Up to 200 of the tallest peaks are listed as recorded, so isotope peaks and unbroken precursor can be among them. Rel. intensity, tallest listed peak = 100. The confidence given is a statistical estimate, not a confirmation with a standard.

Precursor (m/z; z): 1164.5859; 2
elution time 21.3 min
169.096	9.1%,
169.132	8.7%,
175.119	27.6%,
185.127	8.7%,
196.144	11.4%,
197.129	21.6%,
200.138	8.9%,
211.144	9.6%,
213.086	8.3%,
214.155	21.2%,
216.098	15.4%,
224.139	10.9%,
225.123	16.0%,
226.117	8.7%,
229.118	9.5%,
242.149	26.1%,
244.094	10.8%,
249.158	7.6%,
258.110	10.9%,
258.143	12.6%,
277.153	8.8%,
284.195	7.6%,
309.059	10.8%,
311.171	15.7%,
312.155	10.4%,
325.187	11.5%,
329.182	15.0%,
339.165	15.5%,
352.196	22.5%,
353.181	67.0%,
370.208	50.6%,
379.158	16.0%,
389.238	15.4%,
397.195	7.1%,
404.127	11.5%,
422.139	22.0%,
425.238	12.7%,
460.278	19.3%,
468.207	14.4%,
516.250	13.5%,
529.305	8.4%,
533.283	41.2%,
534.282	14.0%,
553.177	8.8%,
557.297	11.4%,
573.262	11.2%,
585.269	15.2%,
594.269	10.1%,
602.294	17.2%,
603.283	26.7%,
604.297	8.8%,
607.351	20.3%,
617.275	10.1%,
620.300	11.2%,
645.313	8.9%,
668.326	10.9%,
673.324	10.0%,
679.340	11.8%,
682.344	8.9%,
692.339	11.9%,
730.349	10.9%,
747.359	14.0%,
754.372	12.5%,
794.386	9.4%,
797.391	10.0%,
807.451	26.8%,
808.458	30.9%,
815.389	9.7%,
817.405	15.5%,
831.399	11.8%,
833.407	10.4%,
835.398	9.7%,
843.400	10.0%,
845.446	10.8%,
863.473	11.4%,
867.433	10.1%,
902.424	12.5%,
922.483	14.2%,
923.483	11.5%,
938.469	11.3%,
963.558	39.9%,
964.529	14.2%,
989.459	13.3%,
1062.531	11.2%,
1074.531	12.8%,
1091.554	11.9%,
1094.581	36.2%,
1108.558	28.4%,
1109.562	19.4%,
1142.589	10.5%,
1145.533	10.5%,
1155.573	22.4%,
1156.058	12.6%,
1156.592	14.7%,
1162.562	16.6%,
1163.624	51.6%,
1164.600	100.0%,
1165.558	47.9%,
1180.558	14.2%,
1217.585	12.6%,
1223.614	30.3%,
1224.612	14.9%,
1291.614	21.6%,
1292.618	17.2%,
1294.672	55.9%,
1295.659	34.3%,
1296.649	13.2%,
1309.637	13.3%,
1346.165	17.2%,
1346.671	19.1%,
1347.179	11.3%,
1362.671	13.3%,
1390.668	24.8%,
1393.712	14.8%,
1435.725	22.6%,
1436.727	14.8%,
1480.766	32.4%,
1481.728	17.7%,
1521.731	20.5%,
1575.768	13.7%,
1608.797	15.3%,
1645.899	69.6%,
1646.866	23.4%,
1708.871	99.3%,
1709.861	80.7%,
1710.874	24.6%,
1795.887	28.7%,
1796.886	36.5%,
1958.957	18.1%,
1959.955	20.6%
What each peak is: 185.127 int. AI, 214.155 a_2, 224.139 b_2-H2O, 225.123 b_2-NH3, 242.149 b_2, 258.143 y_2-H2O, 352.196 b_3-H2O, 353.181 b_3-NH3, 370.208 b_3, 379.158 int. QYS, 389.238 y_3, 460.278 y_4, 516.250 b_4-NH3, 602.294 b_5-H2O, 603.283 b_5-NH3, 607.351 y_5, 620.300 b_5, 797.391 y_15-H2O 2+, 807.451 y_7, 963.558 y_9, 1091.554 y_20-H2O 2+, 1094.581 y_10, 1155.573 precursor-H2O 2+, 1156.058 precursor-NH3 2+, 1223.614 y_11, 1224.612 y_11 isotope, 1294.672 y_12, 1393.712 y_13, 1480.766 y_14, 1521.731 b_14, 1708.871 y_16, 1709.861 y_16 isotope, 1710.874 y_16 2nd isotope, 1795.887 y_17, 1796.886 y_17 isotope, 1958.957 y_18, 1959.955 y_18 isotope
Best match: QLQYSPMSVAEMGVSIFAIEK [very high, 99%]
Mods: none; Calculated monoisotopic mass: 2327.1541 Da; Mass error: +1.3 ppm; Share of listed intensity explained: 40%; Cleavages seen: 14 of 20; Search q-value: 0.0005; Measured neutral mass: 2327.157 Da

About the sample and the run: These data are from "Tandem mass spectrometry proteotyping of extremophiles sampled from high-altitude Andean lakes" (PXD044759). The sample: organism: unclassified Chromatiaceae bacterium; strain: isolate SS13; material: cells. Proteins were subjected to digestion with trypsin. The instrument used was Q Exactive HF.